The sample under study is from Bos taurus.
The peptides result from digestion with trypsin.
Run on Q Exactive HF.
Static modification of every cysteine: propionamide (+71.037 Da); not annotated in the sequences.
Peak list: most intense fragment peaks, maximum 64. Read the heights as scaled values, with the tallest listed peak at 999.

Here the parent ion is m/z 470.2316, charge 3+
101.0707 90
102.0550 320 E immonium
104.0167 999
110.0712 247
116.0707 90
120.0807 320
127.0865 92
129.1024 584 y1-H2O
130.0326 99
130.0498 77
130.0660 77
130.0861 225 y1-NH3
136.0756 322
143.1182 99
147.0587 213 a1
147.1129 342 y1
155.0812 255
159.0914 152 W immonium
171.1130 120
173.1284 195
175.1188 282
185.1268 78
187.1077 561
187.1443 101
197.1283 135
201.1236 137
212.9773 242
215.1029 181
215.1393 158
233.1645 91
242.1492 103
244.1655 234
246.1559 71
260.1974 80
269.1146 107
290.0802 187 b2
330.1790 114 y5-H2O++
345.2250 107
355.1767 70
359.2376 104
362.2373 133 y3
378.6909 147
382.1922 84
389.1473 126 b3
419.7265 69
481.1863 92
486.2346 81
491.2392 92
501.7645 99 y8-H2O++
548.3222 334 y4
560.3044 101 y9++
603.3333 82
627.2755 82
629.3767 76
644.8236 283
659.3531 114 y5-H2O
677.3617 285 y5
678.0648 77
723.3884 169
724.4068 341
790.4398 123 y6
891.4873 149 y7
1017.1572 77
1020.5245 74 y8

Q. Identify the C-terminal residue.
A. The residue is lysine (K).

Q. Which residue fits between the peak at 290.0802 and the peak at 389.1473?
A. Observed difference: 99.0671. Matching residue: valine (V). Residue mass: 99.0684.

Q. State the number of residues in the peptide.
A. Residue count: 11.

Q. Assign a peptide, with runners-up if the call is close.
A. {"CDVETLEWSKK": "99%"}

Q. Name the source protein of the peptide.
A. Acyl-CoA synthetase short-chain family member 3, mitochondrial (ACSS3, A7MB45), residues 427 to 437.

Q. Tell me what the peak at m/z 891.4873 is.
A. m/z: 891.4873 | Ion: y7 | Description: the last 7 residues (TLEWSKK), charge 1+

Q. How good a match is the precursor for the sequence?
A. The calculated m/z comes out at 470.2307, for an error of +1.8 ppm.